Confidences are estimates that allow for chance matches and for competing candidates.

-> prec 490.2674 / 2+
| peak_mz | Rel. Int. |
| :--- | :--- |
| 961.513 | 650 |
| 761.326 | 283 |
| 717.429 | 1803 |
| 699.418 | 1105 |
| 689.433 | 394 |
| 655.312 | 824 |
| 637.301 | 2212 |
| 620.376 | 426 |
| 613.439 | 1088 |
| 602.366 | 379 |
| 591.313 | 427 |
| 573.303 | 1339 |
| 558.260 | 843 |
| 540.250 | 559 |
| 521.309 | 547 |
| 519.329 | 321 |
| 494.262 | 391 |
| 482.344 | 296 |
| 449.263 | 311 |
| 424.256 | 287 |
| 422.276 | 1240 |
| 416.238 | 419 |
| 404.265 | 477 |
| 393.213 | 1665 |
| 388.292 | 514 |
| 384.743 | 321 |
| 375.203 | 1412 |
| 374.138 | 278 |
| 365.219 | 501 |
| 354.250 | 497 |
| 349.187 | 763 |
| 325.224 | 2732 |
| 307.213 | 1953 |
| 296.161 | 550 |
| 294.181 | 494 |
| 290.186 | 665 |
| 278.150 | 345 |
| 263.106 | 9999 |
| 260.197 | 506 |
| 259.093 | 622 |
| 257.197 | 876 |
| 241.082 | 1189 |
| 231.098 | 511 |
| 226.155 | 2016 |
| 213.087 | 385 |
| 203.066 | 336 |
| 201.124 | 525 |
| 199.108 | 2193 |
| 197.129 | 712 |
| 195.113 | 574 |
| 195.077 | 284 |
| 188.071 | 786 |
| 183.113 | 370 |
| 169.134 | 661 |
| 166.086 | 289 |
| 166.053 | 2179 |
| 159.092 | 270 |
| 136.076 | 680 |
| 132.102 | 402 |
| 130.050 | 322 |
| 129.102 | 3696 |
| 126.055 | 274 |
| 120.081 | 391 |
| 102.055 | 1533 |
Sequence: KPVPPPTPM(ox)
How sure: very strong, 99%
Next best: none found
PTMs: oxidation on M9
Theoretical neutral mass: 978.5208 Da
Mass error: -0.6 ppm
Intensity explained: 62%
Bonds covered: 6 of 8
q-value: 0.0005
Termini: one end was not made by the enzyme
Stretches of unproven order: K1-P2, P6-T7
Peak labels: y(1)-CH4SO at 102.055, y(1) at 166.053, PV-CO internal at 169.134, PP internal at 195.113, PV internal at 197.129, y(2)-CH4SO at 199.108, b(2) at 226.155, y(2) at 263.106, PPT-H2O internal at 278.150, PVP internal at 294.181, PPT internal at 296.161, b(3)-H2O at 307.213, b(3) at 325.224, PPPT internal at 393.213, b(4)-H2O at 404.265, b(4) at 422.276, y(5)-CH4SO at 494.262, b(5) at 519.329, y(5)-H2O at 540.250, y(5) at 558.260, y(6)-CH4SO at 591.313, y(6)-H2O at 637.301, y(6) at 655.312, a(7) at 689.433, b(7)-H2O at 699.418, b(7) at 717.429

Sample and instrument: Species sampled: Caenorhabditis elegans. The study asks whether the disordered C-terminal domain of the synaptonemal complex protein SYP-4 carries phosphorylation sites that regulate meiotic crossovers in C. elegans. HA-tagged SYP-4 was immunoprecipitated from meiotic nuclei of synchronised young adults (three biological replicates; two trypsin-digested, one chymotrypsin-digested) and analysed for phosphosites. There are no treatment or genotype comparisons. Meiotic nuclei isolated from young adults; anti-HA immunoprecipitation of SYP-4::HA, SDS-PAGE, in-gel trypsin or chymotrypsin digestion; nanoLC C18 (HSS T3) coupled to Orbitrap Fusion Lumos, positive mode, data-dependent MS/MS; Mascot search with phospho (STY). Sample details: strain: syp-4::ha(ie29); gfp::cosa-1(meIs8); genotype: HA-tagged SYP-4, GFP-tagged COSA-1; material: meiotic nuclei from germline; time: young adult (48 hours after L1); medium: peptone-enriched nematode growth medium with E. coli OP50; treatment: bait: anti-HA antibody (SYP-4::HA); extract: anti-HA immunoprecipitation, in-gel digestion. Cleavage enzyme: chymotrypsin.